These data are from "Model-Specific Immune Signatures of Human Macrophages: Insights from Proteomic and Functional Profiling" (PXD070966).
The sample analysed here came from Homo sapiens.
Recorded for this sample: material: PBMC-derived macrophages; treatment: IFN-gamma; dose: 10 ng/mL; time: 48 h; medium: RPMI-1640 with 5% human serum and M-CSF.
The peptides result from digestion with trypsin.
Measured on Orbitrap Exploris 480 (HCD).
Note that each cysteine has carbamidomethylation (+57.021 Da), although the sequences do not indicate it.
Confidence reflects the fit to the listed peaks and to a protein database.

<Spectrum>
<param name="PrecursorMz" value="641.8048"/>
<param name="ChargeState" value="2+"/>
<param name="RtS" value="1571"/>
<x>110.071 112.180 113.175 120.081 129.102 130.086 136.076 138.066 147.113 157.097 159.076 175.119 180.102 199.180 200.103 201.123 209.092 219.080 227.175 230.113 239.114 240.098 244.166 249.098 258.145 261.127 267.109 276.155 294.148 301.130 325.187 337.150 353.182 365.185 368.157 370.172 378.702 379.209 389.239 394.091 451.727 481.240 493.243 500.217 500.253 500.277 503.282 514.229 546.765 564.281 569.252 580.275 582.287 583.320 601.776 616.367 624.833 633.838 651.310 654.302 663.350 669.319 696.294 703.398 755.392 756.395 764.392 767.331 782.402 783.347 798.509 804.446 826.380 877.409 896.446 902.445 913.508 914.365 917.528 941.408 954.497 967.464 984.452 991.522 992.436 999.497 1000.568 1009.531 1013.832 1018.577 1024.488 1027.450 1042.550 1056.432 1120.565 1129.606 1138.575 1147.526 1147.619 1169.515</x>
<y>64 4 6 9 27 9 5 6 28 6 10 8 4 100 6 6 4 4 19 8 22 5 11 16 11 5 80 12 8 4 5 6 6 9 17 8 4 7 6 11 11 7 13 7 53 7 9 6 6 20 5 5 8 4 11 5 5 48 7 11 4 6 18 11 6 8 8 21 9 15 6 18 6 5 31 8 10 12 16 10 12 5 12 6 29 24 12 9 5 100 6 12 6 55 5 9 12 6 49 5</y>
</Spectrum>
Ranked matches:
#1 LIDDM(diox)VAQAM(ox)K (0.90)
Monoisotopic mass: 1281.5945 Da | Mass error: +0.4 ppm | Matched intensity: 24% | Cleavages seen: 10 of 10 | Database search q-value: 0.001 | Taxon: Homo sapiens | Observed mass: 1281.595 Da
Matched peaks:
- 129.102: y(1)-H2O
- 130.086: y(1)-NH3
- 147.113: y(1)
- 199.180: a(2)
- 227.175: b(2)
- 294.148: y(2)
- 365.185: y(3)
- 493.243: y(4)
- 564.281: y(5)
- 663.350: y(6)
- 826.380: y(7)
- 877.409: y(8)-CH4SO
- 941.408: y(8)
- 992.436: y(9)-CH4SO
- 1056.432: y(9)
- 1169.515: y(10)